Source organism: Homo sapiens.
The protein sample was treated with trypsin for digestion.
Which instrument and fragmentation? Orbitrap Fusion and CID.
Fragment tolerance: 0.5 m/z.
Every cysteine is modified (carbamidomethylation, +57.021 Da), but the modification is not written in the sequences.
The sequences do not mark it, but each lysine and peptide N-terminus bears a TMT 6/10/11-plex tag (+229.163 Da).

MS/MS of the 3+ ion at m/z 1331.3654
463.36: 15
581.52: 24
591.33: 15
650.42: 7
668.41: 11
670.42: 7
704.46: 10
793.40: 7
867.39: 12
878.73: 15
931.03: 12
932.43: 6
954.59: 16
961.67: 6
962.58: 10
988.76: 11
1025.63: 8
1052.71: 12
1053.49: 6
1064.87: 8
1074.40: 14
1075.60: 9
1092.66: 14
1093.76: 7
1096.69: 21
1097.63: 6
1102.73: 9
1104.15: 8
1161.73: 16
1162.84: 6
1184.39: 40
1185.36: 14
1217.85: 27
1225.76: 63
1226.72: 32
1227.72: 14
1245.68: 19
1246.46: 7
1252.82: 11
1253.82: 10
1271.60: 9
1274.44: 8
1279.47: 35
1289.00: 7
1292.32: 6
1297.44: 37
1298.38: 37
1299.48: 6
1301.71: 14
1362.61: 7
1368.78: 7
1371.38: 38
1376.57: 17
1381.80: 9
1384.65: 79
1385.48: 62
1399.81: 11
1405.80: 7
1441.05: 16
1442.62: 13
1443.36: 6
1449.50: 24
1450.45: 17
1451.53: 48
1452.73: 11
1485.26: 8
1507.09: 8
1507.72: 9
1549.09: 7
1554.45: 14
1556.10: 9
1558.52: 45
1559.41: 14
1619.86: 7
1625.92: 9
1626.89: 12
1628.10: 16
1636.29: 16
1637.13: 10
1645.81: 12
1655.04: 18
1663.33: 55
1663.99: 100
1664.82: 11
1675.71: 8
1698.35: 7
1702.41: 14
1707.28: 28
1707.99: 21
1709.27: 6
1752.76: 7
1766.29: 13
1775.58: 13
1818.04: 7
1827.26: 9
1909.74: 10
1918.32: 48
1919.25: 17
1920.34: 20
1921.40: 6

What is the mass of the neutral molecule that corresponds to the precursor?
Mass (neutral) 3991.074 Da, computed as (m/z − 1.00728) × 3.

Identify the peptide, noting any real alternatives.
ITHSPLTICFPEYTGANKYDEAASYIQSK (99%)

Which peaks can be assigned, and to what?
463.36 (y(2)+) | 591.33 (y(3)+) | 704.46 (y(4)+) | 867.39 (y(5)+) | 954.59 (y(6)+) | 1025.63 (y(7)+) | 1096.69 (y(8)+) | 1225.76 (y(9)+) | 1102.73 (y(16)++) | 1184.39 (y(17)++) | 1297.44 (y(19)++) | 1507.72 (y(22)++) | 1663.33 (y(25)++) | 581.52 (b(3)+) | 668.41 (b(4)+) | 878.73 (b(6)+) | 1092.66 (b(8)+) | 1252.82 (b(9)+) | 1399.81 (b(10)+) | 1625.92 (b(12)+) | 1384.65 (b(20)++) | 1549.09 (y(23)-H2O++) | 650.42 (b(4)-H2O+) | 961.67 (b(7)-H2O+) | 1381.80 (b(10)-H2O+) | 1554.45 (b(24)-H2O++) | 1093.76 (b(8)+ 13C) | 1097.63 (y(8)+ 13C) | 1226.72 (y(9)+ 13C) | 1253.82 (b(9)+ 13C)

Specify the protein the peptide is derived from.
Guanine nucleotide-binding protein G(i) subunit alpha-2 (GNAI2, P04899), residues 279 to 307.

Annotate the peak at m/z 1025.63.
You are looking at y(7)+ at m/z 1025.63, which corresponds to the last 7 residues (ASYIQSK), charge 1+.

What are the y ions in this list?
y2, y3, y4, y5, y6, y7, y8, y9, y16, y17, y19, y22 and y25.